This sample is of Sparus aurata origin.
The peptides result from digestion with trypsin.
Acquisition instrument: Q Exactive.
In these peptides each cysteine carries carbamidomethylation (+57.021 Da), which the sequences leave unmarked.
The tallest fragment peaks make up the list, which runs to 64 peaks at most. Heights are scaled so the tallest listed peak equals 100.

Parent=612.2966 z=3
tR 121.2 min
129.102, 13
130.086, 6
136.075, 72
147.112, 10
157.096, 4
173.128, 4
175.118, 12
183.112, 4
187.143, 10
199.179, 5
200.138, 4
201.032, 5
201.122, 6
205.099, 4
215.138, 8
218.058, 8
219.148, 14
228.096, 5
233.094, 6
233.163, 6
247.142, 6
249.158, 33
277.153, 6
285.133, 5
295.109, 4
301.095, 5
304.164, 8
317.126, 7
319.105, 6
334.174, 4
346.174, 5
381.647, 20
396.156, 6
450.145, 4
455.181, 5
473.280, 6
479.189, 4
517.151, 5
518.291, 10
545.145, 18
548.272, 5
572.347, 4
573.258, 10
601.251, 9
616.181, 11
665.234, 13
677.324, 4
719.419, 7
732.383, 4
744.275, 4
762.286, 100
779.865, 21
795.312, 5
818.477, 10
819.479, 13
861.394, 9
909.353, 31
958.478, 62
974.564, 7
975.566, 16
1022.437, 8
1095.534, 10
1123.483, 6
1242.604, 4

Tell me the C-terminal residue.
Arginine, i.e. R.

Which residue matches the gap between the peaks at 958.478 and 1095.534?
Gap: 137.056 | Match: histidine (H) | Residue mass: 137.059

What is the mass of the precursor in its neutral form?
Take the m/z, subtract 1.00728, multiply what remains by 3, and you get 1833.868 Da.

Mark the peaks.
* 175.12 = y1
* 518.29 = y4
* 732.38 = y6
* 958.48 = y8
* 1095.53 = y9
* 548.27 = y9^2
* 1242.60 = y10
* 779.87 = y13^2
* 861.39 = y14^2
* 277.15 = b2
* 334.17 = b3
* 677.32 = y11-NH3^2
* 249.16 = a2
* 317.13 = internal GMQ
* 136.08 = imm(Y)

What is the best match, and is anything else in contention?
LYGMQFHPEVDLTER (99%)

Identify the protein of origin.
GMP synthase [glutamine-hydrolyzing] (GMPS, A0A671YCN0), residues 185 to 199.

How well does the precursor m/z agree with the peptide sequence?
By calculation the m/z is 612.2979, which means an error of -2.2 ppm.